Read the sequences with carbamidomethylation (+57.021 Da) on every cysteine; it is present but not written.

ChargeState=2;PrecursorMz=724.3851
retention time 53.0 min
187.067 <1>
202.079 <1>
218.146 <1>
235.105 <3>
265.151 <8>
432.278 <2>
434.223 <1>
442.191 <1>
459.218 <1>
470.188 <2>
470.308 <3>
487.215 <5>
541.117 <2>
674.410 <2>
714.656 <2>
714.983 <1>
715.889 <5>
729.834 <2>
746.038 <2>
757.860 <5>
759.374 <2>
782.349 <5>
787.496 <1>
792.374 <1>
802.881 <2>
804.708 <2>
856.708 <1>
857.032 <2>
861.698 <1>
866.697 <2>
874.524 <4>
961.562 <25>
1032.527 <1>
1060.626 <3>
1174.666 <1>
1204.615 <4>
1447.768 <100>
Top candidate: GESNVSSIEITIAK
How sure: 99%
Chemical formula: C61H106N16O24
Theoretical neutral mass: 1446.7566 Da
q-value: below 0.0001
Order not shown by the fragments: G1-S3, E9-I10, T11-I12, A13-K14
Peak identities: 218.15: y2, 432.28: y4, 459.22: a5, 470.19: b5-17, 487.22: b5, 674.41: y6, 787.50: y7, 874.52: y8, 961.56: y9, 1060.63: y10, 1174.67: y11, 1447.77: precursor

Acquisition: Species sampled: Cuniculiplasma divulgatum. Sample details: strain: S5 (JCM 30642T); material: cells; medium: modified DSMZ medium 88. Protein cleavage by trypsin.